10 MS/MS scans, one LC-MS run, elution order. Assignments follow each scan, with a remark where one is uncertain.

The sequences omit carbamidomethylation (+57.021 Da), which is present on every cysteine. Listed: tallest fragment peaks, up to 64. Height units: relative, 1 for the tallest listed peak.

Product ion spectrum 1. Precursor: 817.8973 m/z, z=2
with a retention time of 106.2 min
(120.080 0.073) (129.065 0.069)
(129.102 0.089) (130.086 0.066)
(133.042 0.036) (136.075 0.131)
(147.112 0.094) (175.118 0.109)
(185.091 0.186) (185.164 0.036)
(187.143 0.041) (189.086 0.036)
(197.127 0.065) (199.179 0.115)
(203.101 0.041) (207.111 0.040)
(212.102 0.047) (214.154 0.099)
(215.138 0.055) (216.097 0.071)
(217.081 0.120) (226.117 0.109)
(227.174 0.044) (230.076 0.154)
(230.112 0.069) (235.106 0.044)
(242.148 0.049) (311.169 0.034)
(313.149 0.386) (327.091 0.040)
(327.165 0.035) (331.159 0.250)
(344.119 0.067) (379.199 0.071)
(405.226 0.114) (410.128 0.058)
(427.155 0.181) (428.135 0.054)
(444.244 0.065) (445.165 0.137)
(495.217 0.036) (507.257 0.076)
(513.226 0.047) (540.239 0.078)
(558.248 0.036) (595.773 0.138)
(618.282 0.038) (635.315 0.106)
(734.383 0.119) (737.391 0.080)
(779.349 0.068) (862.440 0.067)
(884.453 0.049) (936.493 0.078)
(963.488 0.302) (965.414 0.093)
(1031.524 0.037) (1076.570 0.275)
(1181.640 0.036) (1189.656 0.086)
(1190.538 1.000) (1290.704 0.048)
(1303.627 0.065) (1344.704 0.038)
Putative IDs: unassigned
Some peaks fit a peptide that may have been co-isolated: DNNTLLTQVQQTMK (2+), giving y1 147.112, b2 230.076, b3 344.119, y3 379.199, b4 445.165, y4 507.257, b5 558.248, y5 635.315, y6 734.383, y7 862.440, y8 963.488, y9 1076.570, y10 1189.656, y11 1290.704

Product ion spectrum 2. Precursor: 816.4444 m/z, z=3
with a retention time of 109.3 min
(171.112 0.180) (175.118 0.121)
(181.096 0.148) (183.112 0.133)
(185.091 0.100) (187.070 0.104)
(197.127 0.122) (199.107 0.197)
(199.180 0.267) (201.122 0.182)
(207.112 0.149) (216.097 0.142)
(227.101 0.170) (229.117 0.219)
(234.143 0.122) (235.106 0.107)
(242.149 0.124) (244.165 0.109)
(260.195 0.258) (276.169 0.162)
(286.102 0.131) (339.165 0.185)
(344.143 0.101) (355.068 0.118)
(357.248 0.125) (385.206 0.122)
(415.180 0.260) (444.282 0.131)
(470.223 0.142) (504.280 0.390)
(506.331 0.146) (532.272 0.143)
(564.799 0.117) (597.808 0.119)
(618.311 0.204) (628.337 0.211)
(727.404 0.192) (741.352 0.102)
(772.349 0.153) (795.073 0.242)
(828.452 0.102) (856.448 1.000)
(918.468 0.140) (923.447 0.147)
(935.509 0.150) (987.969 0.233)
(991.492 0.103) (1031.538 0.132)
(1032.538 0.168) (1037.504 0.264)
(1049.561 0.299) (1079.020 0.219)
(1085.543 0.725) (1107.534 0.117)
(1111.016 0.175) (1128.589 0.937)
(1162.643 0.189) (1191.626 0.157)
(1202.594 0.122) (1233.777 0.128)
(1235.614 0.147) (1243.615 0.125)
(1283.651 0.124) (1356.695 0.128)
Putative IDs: no reliable match

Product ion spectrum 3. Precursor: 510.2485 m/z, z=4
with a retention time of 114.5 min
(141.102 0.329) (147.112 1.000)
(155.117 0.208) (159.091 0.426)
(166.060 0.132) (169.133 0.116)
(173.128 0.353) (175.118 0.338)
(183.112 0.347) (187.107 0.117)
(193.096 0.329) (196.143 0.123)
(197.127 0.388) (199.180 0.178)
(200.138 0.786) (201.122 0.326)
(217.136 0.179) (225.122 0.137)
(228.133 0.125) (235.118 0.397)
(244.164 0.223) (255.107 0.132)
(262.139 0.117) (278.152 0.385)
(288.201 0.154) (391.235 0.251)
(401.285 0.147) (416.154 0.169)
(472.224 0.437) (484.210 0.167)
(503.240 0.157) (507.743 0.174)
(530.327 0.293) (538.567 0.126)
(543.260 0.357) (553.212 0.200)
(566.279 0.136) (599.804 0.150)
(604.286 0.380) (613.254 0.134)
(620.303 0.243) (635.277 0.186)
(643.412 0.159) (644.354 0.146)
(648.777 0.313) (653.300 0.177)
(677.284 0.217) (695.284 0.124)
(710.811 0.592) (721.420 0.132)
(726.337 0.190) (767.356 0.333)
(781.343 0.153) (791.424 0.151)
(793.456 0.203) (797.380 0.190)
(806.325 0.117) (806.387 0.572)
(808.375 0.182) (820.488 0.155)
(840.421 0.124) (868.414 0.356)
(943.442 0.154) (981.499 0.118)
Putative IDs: not identified

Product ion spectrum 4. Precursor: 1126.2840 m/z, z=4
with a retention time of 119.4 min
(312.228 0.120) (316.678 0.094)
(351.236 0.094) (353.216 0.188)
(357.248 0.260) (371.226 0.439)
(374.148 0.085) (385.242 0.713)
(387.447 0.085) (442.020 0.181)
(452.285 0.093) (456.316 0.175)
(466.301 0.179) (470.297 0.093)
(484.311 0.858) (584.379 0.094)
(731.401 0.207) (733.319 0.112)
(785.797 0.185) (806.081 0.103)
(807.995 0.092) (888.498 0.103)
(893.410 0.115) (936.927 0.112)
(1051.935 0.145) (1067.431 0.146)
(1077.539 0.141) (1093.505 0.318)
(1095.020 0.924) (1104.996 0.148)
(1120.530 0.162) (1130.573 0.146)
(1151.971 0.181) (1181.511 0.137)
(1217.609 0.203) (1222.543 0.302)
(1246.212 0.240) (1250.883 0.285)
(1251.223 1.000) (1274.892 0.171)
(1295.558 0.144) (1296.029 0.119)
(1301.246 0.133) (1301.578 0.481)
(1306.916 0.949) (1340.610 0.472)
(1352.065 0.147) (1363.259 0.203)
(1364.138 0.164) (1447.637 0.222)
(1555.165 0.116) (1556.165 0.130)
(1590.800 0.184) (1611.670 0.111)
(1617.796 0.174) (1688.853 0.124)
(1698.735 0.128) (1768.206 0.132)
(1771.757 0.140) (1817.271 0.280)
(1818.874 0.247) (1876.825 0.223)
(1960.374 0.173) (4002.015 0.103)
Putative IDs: not identified

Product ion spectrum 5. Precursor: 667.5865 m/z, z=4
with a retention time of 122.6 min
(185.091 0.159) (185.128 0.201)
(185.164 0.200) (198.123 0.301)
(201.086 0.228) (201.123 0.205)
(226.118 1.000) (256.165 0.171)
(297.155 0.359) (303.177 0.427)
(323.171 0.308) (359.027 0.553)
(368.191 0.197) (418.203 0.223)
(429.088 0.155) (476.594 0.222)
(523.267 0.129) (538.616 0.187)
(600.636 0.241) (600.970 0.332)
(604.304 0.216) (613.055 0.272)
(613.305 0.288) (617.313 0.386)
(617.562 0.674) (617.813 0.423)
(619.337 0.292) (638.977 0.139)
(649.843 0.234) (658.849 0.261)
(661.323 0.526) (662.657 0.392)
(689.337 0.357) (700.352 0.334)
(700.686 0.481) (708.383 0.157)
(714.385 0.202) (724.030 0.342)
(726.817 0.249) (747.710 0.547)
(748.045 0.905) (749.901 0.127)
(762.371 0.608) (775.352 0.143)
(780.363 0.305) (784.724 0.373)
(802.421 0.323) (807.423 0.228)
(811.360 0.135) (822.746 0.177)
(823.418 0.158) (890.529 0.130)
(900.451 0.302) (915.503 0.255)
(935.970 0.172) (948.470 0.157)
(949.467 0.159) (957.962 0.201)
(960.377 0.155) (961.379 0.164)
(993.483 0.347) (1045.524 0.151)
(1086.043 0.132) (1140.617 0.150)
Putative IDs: unidentified

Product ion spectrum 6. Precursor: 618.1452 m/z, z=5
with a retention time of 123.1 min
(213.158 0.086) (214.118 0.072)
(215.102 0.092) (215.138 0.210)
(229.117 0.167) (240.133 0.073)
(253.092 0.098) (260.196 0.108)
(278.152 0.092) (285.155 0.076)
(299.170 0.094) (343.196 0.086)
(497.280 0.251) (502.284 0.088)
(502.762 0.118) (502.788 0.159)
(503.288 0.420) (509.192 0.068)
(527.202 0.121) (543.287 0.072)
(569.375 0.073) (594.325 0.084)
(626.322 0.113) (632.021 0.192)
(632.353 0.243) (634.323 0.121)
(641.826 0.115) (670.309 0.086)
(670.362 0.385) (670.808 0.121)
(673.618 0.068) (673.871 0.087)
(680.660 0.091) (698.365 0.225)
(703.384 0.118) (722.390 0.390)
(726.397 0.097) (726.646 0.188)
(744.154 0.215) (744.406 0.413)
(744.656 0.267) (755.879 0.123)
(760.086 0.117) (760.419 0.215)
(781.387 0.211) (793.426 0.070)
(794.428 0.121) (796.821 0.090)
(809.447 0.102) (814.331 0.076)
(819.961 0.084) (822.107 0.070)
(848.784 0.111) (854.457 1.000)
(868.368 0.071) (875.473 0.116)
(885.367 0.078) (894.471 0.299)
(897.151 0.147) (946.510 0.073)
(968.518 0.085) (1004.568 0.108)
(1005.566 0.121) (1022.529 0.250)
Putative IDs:
1. IANVKPADLGVDLTSRLEVVRVDEPPQR (90%)
Calculated monoisotopic mass: 3085.6884 Da
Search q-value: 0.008
Protein match: Electron transfer flavoprotein subunit beta (ETFB, A0A671Y1S7)
Residues whose order the peaks leave open: I1-N3, A7-D8, T14-D23, P25-R28
Annotation:
* 285.155 = int ANV
* 299.170 = b3
* 497.280 = y4
* 594.325 = y15+++
* 626.322 = y5
* 632.021 = y16+++
* 632.353 = y16+++ isotope
* 670.362 = y17+++
* 703.384 = y18+++
* 722.390 = y19+++
* 760.086 = y20+++
* 760.419 = y20+++ isotope
* 809.447 = b8
* 822.107 = y22+++
* 854.457 = y23+++
* 897.151 = y24+++

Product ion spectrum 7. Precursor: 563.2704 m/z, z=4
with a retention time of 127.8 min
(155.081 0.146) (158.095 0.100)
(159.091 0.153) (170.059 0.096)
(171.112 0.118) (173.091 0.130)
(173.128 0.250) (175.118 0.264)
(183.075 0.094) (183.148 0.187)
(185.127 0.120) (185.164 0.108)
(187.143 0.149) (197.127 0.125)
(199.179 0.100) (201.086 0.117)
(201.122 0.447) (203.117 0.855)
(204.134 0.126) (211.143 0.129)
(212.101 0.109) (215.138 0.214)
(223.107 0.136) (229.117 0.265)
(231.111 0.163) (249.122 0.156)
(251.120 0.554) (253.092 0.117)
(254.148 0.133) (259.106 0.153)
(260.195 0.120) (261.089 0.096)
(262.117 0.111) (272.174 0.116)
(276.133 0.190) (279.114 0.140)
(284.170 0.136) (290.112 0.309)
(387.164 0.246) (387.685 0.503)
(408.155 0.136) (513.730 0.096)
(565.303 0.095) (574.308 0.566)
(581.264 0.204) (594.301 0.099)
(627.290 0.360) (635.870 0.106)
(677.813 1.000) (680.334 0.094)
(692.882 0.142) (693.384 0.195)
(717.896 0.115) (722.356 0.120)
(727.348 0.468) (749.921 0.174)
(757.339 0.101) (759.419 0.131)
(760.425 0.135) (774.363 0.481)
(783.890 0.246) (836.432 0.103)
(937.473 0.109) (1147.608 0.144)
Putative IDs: unidentified

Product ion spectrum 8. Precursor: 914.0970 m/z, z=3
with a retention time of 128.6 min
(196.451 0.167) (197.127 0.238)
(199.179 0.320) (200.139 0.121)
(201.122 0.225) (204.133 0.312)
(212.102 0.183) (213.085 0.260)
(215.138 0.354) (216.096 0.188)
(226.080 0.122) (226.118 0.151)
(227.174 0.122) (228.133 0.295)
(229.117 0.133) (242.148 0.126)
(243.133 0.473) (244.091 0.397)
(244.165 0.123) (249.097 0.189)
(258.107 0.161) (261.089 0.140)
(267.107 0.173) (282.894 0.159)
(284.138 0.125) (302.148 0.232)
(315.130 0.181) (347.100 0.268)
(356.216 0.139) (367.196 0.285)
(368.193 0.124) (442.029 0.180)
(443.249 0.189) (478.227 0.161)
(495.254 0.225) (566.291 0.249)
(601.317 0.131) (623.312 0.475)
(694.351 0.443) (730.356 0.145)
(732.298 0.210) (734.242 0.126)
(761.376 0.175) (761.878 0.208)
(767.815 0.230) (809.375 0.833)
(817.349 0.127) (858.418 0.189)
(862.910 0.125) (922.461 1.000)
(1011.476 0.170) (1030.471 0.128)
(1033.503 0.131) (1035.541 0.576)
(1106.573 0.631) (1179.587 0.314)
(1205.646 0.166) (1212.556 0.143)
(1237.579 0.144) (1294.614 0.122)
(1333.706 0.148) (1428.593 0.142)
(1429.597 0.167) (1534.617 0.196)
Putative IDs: not identified

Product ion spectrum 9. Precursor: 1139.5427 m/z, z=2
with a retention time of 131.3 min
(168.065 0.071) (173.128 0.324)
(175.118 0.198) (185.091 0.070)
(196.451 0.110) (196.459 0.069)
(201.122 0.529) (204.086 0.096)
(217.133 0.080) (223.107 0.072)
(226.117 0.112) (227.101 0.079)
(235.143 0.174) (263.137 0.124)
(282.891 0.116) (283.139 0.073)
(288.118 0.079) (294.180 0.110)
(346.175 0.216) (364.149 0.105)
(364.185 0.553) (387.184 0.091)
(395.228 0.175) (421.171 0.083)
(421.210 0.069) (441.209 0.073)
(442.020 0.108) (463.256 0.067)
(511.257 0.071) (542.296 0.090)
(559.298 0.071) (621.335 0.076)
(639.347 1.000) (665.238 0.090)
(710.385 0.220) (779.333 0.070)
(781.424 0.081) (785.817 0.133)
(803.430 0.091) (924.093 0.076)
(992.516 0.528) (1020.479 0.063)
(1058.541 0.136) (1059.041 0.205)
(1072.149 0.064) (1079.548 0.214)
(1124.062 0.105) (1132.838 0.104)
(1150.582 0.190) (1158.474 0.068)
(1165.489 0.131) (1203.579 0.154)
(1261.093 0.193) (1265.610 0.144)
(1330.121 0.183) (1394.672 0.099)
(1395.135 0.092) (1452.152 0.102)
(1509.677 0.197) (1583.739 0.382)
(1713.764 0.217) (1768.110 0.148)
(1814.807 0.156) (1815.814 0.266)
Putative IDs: unassigned

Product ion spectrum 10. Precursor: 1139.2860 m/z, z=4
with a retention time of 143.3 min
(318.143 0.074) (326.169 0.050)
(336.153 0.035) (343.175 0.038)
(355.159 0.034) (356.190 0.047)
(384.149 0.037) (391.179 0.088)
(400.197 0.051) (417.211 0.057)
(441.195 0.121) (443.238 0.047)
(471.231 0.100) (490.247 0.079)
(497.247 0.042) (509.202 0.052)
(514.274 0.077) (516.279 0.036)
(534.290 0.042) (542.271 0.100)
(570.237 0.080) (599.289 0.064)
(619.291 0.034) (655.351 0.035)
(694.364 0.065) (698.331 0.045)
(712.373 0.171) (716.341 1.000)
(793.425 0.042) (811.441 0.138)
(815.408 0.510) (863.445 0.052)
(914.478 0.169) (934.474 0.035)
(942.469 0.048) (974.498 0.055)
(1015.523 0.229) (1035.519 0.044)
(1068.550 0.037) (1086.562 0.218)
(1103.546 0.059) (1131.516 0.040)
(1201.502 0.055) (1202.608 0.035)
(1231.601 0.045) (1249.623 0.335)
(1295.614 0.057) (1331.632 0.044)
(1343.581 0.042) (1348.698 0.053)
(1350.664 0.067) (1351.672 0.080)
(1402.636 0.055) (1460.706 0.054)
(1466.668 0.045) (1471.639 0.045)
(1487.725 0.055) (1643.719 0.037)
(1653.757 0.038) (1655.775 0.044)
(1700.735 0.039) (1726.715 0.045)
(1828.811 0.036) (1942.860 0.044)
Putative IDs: unknown

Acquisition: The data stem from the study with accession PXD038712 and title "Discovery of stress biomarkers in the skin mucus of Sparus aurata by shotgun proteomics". This one is from Sparus aurata. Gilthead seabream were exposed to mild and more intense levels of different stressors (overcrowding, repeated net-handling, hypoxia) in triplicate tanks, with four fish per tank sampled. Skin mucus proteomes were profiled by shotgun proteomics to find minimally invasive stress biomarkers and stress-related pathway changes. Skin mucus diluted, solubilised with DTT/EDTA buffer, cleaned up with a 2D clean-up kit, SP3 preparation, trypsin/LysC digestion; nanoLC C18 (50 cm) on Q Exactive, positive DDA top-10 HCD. The sample: material: skin mucus; treatment: hypoxia. The digesting enzyme was trypsin. Source instrument: Q Exactive.